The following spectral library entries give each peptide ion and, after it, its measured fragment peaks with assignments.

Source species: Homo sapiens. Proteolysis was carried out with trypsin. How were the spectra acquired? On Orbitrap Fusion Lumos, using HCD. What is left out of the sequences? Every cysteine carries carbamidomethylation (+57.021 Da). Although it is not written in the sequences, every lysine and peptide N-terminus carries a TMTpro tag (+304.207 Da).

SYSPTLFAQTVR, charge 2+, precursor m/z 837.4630
1518.798 (1000)
1513.781 (913)
178.408 (839)
1517.794 (607)
1512.780 (500)
1516.790 (487)
1032.583 (280) "y9"
1282.678 (193) "y11"
392.246 (186) "b1"
1119.614 (174) "y10"
175.119 (166) "y1"
1444.754 (166)
953.526 (160) "b6"
642.342 (155) "b3"
230.170 (137)
451.320 (126)
1369.708 (116)
305.214 (110) "cleaved tag"
555.310 (107) "b2"
1511.782 (106)
1501.776 (105)
1100.595 (104) "b7"
815.450 (100)
1500.774 (99)
110.071 (97)
840.442 (95) "b5"
468.261 (85)
1496.757 (80)
828.456 (80) "precursor-H2O^2"
1171.632 (78) "b8"
1499.777 (78)
670.338 (72)
1495.761 (71)
1547.795 (65)
805.992 (60)
721.399 (58) "y6"
769.404 (56)
323.225 (55)
1546.794 (50)
527.315 (49) "a2"
1475.773 (49)
1498.768 (49)
822.436 (49) "b5-H2O"
233.180 (48)
120.081 (48) "Imm-F"
1474.770 (47)
1542.781 (46)
574.331 (45) "y5"
614.347 (45) "a3"
640.362 (44)
1299.690 (44) "b9"
858.538 (43)
935.524 (41) "y8"
364.252 (40) "a1"
624.330 (40) "b3-H2O"
232.177 (40)
1541.776 (40)
1441.743 (38)
1473.771 (37)
537.299 (36) "b2-H2O"
1469.753 (35)
834.482 (34) "y7"
753.446 (34)
534.357 (33)
Est. probability: 0.99

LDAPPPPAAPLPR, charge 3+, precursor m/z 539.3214
604.363 (1000) "b3"
818.488 (477) "y8"
721.435 (447) "y7"
178.407 (345)
533.326 (336) "b2"
915.540 (197) "y9"
409.748 (143) "y8^2"
482.308 (70) "y4"
458.274 (62) "y9^2"
178.413 (59)
576.368 (57) "a3"
624.382 (49) "y6"
255.145 (49) "y2-NH3"
361.221 (46) "y7^2"
351.211 (45)
603.361 (42)
553.346 (34) "y5"
418.299 (33) "b1"
701.416 (31) "b4"
337.187 (30) "internal PPAA"
801.463 (27) "y8-NH3"
272.171 (26) "y2"
547.323 (23) "internal PPAAPL"
532.323 (18)
422.275 (16)
506.800 (15) "y10^2"
450.271 (15) "internal PAAPL"
195.113 (15) "internal PP"
169.097 (15) "internal AP"
178.416 (14)
390.304 (14) "a1"
704.409 (14) "y7-NH3"
305.215 (14) "cleaved tag"
240.134 (13) "internal PAA"
167.118 (13) "internal PP-CO"
898.513 (13) "y9-NH3"
212.139 (12)
266.150 (12) "internal APP"
465.282 (12) "y4-NH3"
434.240 (12) "internal PPPAA"
178.400 (11)
141.102 (11) "internal AP-CO"
281.136 (10)
Est. probability: 0.99

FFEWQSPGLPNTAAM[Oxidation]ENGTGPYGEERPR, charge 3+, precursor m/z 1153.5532
1132.552 (1000) "precursor-CH4SO^3+i"
178.411 (493)
178.405 (409)
1132.219 (278) "precursor-CH4SO^3"
1617.757 (235)
728.394 (134) "b3"
1129.562 (133) "b6"
1042.531 (126) "b5"
452.283 (117) "b1"
1334.632 (102)
1472.687 (92)
272.171 (90) "y2"
1396.721 (86) "b9"
1617.253 (78)
1177.563 (72)
914.473 (70) "b4"
1649.756 (67)
1103.873 (66)
999.967 (62)
666.818 (61) "y12^2"
1126.547 (58)
428.272 (55) "y3"
1611.257 (55)
1334.133 (53)
599.351 (50) "b2"
1399.151 (48)
557.315 (45) "y4"
1177.061 (43)
1822.144 (40)
1241.595 (40)
1609.245 (37)
1147.881 (37) "precursor-NH3^3"
1166.046 (36)
1117.879 (36)
125.838 (33)
1366.629 (33)
1472.188 (32)
1582.739 (32)
178.400 (32)
1209.558 (31)
1641.247 (31)
1504.683 (31)
424.288 (30) "a1"
1332.626 (30) "y12"
305.214 (29) "cleaved tag"
1632.245 (28)
1121.208 (28)
125.875 (28)
1283.630 (27) "b8"
1546.224 (26)
530.762 (25) "y9^2"
1112.549 (25)
1168.554 (25)
1643.256 (25)
315.145 (25)
1634.756 (24)
581.285 (24) "y10^2"
1060.514 (24) "y9"
808.376 (23)
1014.532 (23) "a5"
230.170 (23)
1241.085 (23)
986.470 (23) "y8-NH3"
929.666 (23)
Est. probability: 0.99

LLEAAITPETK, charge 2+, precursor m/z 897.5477
778.463 (1000) "y4"
178.410 (938)
802.499 (526) "b5"
879.511 (460) "y5"
418.299 (420) "b1"
915.584 (418) "b6"
1016.631 (375) "b7"
731.463 (337) "b4"
660.425 (330) "b3"
178.404 (240)
531.383 (223) "b2"
1063.516 (219)
1638.964 (218)
600.792 (190)
1633.948 (185)
451.320 (179) "y1"
552.368 (176) "y2"
992.595 (160) "y6"
1063.632 (152) "y7"
1637.963 (148)
1632.953 (145)
1134.668 (134) "y8"
305.214 (132) "cleaved tag"
230.170 (115)
390.304 (112) "a1"
992.479 (103)
110.071 (100)
211.144 (95)
998.620 (93) "b7-H2O"
888.543 (88) "precursor-H2O^2"
586.793 (85)
1263.712 (79) "y9"
1376.793 (78) "y10"
594.329 (59)
1172.580 (56)
358.213 (55)
705.859 (51)
432.714 (50)
183.149 (45)
835.484 (42)
1564.925 (42)
233.180 (41)
935.460 (40)
1200.579 (39)
861.501 (39) "y5-H2O"
1242.724 (38) "b9"
774.504 (38) "a5"
1245.701 (37) "y9-H2O"
691.862 (37)
681.409 (36) "y3"
693.357 (35)
887.587 (35) "a6"
178.400 (34)
1035.526 (33)
1631.959 (31)
649.318 (31)
1489.879 (31)
703.467 (31) "a4"
232.177 (30)
594.291 (30)
235.119 (30)
199.788 (29)
807.399 (28)
632.430 (28) "a3"
Est. probability: 0.99